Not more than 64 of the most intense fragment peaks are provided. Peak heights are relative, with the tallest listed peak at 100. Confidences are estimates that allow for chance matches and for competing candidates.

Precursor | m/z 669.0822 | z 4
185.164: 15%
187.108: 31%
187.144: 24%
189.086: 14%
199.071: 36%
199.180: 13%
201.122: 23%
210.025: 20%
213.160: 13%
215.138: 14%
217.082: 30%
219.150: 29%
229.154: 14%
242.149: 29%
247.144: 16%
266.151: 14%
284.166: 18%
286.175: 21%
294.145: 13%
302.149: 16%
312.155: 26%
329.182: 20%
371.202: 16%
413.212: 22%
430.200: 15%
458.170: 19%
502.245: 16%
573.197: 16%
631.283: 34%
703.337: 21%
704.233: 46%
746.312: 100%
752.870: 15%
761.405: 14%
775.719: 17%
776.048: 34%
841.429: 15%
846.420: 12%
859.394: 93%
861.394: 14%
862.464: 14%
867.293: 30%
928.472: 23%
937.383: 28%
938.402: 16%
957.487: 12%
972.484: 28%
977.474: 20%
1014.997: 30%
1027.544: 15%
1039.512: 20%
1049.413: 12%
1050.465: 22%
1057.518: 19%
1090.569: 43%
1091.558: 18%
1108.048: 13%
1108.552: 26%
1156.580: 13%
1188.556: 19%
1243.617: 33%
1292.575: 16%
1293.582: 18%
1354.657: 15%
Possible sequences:
- ESLQSVDVLREEVSEILDEMSHK picked at isotope +1, probability 90%
Monoisotopic mass: 2671.3011 Da; Matched intensity: 36%; Protein: Dihydroxyacetone phosphate acyltransferase (GNPAT, O15228); Residues: 91-113; Order taken from the database: E1-S2, L3-Q4, S5-V6, V8-V13, S14-E15, S21-K23
Ion assignments: 189.086 is a2 | 199.071 is b2-H2O | 217.082 is b2 | 312.155 is b3-H2O | 329.182 is int SLQ | 371.202 is y3 | 430.200 is y7 2+ | 502.245 is y4 | 631.283 is y5 | 746.312 is y6 | 859.394 is y7 | 957.487 is y16 2+ | 972.484 is y8 | 1014.997 is y17 2+ | 1108.048 is y19 2+ | 1108.552 is y19 2+ isotope | 1188.556 is y10

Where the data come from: Species sampled: Homo sapiens. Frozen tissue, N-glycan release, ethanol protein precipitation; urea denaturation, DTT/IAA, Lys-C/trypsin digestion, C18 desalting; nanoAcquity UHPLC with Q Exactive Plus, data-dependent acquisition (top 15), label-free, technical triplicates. Sample conditions: material: lung tissue; clinical group: adjacent non-malignant lung tissue; method: nanoLC-MS/MS, Q Exactive Plus, data-dependent, label-free. Cleavage enzyme: trypsin. Fragmentation by HCD.